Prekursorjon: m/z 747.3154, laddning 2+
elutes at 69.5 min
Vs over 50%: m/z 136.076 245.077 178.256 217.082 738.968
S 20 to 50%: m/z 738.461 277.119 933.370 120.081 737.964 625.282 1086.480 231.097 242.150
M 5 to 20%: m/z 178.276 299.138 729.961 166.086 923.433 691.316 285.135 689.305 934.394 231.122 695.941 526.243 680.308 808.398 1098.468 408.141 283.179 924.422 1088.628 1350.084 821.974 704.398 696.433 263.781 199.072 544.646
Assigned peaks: 166.086 (y1+); 680.308 (y5+); 808.398 (y6+); 923.433 (y7+); 1086.480 (y8+); 625.282 (y9++); 245.077 (b2+); 408.141 (b3+); 1098.468 (b8+); 277.119 (y2-H2O+); 933.370 (b7-H2O+); 217.082 (a2+); 231.097 (internal-TE); 285.135 (internal-HF); 120.081 (immonium F); 136.076 (immonium Y)
Peptide matches:
#1 DEYYDKHFTEF (confidence 99%)
Molecular formula: C70H88N14O23; Precursor error: +1.1 ppm; Share of listed intensity explained: 51%; Cleavages seen: 7 of 10; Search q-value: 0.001; Protein match: V-type proton ATPase catalytic subunit A (ATP6V1A, P38606); Taxon: Homo sapiens; Order taken from the database: D1-E2, H7-F8, T9-E10

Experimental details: The origin of the sample is Homo sapiens. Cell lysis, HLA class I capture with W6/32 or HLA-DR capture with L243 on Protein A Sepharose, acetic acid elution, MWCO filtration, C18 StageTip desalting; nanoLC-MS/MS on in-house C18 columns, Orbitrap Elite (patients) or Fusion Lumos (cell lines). The sample: clinical group: acute myeloid leukemia; extract: HLA-bound peptides (immunoprecipitation). No protease was added before measurement. Acquired with HCD fragmentation.